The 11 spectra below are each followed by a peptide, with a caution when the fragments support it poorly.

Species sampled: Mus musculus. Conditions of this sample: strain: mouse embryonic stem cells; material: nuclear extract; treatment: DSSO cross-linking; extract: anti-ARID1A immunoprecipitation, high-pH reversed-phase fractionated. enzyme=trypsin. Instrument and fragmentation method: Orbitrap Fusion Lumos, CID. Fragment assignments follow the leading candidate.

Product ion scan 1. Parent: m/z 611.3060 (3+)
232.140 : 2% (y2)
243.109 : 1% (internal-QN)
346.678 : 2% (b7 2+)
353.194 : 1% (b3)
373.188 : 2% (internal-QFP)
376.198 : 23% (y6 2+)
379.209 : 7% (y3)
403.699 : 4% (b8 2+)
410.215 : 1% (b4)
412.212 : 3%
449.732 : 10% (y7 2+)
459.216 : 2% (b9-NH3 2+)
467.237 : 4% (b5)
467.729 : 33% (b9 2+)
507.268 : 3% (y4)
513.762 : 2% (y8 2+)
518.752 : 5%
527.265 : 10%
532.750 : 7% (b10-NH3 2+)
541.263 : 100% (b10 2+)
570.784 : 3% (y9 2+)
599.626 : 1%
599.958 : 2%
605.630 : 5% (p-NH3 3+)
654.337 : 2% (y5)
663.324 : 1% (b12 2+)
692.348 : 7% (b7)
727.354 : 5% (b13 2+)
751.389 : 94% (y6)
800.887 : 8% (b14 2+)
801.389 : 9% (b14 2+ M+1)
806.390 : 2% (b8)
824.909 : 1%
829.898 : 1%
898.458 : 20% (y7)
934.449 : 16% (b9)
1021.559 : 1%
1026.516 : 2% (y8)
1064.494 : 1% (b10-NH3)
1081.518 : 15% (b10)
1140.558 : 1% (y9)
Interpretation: (fo)-RPAGGPQNQFPFQFGR [outside chance]

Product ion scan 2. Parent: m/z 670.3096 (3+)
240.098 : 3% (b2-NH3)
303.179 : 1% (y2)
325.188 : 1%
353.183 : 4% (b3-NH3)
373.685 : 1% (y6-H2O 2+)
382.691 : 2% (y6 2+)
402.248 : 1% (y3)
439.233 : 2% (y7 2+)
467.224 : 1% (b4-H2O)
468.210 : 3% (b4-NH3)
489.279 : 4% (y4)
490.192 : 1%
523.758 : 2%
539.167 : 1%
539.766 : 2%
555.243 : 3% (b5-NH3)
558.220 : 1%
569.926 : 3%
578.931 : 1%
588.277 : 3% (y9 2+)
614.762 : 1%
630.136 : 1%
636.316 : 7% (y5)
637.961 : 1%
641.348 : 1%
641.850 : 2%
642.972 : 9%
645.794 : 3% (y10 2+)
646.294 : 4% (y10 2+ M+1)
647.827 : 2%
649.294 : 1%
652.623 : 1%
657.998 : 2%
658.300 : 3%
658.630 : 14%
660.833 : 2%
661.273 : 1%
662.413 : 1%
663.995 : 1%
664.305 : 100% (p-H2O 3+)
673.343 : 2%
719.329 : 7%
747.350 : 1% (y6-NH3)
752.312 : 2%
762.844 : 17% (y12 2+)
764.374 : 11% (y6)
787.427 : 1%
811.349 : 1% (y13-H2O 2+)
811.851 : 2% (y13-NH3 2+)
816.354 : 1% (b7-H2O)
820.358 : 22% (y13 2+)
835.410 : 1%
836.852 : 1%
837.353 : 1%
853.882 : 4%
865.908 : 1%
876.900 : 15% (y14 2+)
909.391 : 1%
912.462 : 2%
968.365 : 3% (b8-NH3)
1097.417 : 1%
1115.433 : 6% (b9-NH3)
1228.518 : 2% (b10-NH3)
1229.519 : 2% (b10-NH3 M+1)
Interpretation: QQLDSFDEFIQM(ox)SVQR with a sodium ion in place of a proton (+21.982 Da); the site is not settled [probable]

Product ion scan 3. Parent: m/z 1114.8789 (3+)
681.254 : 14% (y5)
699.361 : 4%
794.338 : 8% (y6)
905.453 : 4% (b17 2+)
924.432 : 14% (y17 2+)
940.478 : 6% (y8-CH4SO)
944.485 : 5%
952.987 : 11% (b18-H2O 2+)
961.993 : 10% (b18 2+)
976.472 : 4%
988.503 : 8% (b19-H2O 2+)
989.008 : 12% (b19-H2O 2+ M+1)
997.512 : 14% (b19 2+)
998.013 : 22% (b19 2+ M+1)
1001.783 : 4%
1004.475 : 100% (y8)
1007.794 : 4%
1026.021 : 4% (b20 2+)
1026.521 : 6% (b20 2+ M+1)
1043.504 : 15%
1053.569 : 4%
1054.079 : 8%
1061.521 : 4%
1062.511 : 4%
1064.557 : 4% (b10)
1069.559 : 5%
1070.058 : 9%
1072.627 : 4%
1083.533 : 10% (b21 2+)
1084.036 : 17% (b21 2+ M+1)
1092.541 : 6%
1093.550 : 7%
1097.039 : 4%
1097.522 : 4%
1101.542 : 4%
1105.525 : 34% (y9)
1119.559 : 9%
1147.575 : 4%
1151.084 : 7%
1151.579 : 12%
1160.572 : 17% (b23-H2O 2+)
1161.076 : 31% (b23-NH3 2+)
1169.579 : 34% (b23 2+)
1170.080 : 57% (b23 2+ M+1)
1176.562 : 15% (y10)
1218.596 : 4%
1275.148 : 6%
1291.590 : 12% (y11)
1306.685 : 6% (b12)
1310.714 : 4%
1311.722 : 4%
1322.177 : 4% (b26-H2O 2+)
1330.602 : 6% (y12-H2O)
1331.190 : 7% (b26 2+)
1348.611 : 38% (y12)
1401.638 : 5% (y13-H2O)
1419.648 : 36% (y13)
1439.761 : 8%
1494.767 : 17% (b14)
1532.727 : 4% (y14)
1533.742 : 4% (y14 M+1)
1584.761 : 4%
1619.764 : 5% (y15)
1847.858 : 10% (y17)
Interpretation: LTPRPSPSPMIESTPMSIAGDATPLLDEM(ox)DR picked at isotope +1 [probable]

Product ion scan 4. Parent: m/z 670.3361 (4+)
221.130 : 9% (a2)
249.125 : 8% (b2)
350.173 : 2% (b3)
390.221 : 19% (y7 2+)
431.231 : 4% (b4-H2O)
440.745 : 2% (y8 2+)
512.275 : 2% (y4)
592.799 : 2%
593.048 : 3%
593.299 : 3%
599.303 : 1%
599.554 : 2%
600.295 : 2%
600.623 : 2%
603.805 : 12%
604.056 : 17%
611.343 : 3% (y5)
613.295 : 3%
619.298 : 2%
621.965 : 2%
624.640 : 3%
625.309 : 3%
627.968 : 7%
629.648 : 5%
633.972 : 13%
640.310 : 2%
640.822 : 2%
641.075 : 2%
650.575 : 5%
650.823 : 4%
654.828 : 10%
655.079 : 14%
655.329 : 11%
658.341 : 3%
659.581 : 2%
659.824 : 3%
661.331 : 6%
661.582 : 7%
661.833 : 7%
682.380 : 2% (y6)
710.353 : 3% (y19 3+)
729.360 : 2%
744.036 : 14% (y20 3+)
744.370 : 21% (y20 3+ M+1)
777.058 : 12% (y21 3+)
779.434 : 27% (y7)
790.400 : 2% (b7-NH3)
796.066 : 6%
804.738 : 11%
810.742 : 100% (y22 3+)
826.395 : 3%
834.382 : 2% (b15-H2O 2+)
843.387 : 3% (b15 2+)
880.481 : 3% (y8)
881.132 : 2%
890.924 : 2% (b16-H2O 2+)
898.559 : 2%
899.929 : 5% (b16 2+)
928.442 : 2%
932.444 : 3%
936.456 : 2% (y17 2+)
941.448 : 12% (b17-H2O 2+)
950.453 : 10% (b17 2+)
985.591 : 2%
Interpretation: TFTVTEKPEVIDASELTPAVTTYK with a calcium ion in place of two protons (+37.947 Da) (unlocalised) [probable]

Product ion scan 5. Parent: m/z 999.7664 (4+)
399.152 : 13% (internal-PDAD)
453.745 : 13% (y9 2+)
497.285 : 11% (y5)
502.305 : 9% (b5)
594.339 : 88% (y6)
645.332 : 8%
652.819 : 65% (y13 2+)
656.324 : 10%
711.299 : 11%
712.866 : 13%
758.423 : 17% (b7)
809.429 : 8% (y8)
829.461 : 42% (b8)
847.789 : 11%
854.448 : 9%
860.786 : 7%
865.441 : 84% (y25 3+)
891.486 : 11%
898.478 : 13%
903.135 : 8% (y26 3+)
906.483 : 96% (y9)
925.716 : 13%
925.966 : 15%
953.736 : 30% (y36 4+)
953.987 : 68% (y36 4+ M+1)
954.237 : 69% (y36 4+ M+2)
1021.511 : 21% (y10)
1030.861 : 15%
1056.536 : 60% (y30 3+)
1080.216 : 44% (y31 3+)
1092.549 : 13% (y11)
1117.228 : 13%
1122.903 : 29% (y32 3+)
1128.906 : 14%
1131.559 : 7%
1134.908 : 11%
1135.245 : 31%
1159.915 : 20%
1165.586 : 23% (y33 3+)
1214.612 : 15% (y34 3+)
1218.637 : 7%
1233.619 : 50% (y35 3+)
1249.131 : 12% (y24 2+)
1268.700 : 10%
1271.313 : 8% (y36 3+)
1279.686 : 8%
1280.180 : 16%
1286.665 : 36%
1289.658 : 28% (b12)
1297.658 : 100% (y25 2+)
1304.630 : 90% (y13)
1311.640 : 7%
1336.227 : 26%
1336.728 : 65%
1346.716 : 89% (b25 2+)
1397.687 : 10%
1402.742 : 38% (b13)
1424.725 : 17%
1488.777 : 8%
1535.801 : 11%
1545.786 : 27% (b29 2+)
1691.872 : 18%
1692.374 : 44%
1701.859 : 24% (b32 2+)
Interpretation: ALIGFQQAPFSELPPPIHVLQESGLPDADPSQPPGAPR and a sodium ion in place of a proton (+21.982 Da), position not fixed by the fragments [uncertain]

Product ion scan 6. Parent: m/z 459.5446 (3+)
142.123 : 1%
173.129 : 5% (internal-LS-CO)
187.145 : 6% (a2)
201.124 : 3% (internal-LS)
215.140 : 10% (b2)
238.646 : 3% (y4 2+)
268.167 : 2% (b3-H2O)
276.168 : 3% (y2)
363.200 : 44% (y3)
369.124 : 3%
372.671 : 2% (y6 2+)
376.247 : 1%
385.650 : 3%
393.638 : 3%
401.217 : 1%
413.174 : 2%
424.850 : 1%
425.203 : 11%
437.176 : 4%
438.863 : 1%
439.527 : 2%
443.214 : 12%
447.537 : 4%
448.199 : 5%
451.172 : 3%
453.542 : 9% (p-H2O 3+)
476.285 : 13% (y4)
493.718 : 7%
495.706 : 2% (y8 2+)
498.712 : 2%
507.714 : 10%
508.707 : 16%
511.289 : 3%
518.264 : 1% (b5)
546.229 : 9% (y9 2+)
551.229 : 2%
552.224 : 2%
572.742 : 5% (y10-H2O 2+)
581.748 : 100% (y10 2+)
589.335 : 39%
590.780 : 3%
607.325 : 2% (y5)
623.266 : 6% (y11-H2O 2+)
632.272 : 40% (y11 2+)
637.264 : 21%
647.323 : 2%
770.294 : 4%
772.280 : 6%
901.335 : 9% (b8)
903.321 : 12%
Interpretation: ITATMDDMLSTR, carrying a sodium ion in place of a proton (+21.982 Da) at an undetermined site [probable]

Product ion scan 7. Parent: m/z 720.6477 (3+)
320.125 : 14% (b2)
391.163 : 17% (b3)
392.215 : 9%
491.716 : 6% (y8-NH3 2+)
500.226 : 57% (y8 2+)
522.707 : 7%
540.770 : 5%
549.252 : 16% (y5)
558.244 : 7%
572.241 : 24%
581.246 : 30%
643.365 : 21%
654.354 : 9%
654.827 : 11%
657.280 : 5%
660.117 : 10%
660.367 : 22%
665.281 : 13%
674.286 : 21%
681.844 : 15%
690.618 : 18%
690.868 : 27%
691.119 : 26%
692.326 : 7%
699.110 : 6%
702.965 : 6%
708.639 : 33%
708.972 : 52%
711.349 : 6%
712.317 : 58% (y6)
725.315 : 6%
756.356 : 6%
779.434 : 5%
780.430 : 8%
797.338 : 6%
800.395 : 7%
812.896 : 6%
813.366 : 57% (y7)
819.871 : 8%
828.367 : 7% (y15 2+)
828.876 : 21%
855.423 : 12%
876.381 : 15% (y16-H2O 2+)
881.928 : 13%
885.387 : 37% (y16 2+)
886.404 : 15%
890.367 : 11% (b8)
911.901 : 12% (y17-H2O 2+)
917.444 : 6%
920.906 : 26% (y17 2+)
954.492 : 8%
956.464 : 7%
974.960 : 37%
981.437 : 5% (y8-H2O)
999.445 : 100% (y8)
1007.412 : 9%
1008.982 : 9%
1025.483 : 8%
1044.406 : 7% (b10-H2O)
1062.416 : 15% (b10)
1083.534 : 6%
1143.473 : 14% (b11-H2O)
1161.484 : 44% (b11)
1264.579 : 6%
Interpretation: (fo)-QYANDNGVDGVWTYDDATK [probable]

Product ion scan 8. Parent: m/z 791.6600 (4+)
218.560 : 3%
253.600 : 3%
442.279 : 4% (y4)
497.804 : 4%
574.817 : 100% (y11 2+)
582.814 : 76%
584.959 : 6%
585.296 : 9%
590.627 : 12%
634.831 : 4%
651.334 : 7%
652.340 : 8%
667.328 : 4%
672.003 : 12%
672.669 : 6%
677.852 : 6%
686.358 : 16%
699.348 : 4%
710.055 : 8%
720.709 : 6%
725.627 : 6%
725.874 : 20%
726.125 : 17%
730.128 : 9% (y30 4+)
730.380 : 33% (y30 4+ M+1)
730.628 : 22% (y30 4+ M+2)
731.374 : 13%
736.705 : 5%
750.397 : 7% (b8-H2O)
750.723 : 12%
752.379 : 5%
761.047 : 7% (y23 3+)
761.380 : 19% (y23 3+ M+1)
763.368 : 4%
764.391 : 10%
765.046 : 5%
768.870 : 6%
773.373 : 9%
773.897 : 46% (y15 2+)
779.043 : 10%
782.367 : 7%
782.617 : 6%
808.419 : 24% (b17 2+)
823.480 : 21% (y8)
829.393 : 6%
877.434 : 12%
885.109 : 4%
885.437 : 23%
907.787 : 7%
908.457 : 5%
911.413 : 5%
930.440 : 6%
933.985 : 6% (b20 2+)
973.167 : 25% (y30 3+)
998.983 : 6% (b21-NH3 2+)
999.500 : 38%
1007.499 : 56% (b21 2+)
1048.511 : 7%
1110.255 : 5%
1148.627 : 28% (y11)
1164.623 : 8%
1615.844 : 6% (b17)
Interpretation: MIPAVAANIHPTGSGPTPPGM(ox)PPMPGNILGPR picked at isotope +2 [uncertain]; alternatively MIPAVAANIHPTGSGPTPPGMPPM(ox)PGNILGPR picked at isotope +2 [outside chance]

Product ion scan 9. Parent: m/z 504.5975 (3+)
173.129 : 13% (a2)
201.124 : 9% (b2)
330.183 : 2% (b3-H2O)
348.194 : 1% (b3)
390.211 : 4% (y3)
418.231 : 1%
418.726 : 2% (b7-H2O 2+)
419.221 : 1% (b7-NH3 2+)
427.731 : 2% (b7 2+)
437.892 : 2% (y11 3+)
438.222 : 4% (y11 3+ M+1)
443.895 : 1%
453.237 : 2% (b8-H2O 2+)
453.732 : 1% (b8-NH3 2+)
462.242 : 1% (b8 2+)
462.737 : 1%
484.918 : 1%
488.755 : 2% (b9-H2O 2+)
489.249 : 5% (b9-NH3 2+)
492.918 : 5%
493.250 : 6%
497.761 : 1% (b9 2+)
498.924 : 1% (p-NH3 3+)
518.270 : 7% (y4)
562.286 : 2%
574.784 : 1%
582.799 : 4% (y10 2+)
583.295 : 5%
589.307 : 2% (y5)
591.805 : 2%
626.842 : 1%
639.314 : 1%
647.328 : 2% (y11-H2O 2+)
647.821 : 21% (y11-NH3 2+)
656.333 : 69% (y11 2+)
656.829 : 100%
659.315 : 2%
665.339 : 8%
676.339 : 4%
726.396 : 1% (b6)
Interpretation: SIFQHIQS(-h2o)AQSQR [outside chance]

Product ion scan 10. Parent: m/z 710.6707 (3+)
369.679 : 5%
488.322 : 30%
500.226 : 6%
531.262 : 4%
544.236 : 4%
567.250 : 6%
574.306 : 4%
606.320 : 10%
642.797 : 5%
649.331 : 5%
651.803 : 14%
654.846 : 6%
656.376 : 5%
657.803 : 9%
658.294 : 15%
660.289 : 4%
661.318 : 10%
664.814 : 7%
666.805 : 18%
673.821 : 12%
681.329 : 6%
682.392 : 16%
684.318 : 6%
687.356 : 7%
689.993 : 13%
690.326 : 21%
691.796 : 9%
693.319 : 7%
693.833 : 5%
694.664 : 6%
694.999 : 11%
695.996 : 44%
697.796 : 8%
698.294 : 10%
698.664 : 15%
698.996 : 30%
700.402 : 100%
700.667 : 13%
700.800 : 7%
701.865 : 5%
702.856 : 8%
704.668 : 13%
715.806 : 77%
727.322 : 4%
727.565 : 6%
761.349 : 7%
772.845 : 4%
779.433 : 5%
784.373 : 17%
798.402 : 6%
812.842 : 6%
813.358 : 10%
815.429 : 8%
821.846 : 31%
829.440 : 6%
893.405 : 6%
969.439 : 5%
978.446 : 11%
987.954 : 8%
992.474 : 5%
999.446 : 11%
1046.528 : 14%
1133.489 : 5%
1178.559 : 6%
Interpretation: no peptide assigned

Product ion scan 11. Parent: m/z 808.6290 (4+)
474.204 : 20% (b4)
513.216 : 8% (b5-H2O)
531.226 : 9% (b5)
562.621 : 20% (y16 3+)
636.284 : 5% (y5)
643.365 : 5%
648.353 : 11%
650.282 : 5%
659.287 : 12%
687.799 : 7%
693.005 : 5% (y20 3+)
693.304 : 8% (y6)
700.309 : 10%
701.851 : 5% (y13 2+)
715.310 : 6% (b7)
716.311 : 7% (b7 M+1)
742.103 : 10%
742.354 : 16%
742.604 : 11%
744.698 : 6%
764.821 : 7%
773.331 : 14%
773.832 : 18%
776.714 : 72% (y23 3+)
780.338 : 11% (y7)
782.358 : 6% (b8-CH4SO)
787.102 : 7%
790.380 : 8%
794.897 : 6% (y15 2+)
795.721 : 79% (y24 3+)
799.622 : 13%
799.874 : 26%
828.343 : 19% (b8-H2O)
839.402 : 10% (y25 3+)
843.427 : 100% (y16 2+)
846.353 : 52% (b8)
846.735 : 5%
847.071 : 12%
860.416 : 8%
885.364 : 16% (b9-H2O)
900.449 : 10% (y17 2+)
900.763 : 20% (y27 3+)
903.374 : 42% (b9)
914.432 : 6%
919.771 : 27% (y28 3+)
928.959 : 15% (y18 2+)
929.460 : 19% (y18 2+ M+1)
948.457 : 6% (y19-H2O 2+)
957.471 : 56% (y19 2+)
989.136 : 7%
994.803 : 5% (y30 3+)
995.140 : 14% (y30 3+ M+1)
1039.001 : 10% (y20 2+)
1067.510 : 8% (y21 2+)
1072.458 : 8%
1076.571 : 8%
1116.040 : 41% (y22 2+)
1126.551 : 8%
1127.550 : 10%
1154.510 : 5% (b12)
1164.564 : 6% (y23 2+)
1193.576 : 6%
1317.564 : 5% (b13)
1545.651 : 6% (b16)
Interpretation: M(ox)TPQGPSMGPPGYGGNPSVRPGLAQSGMDQSR picked at isotope +1 [secure]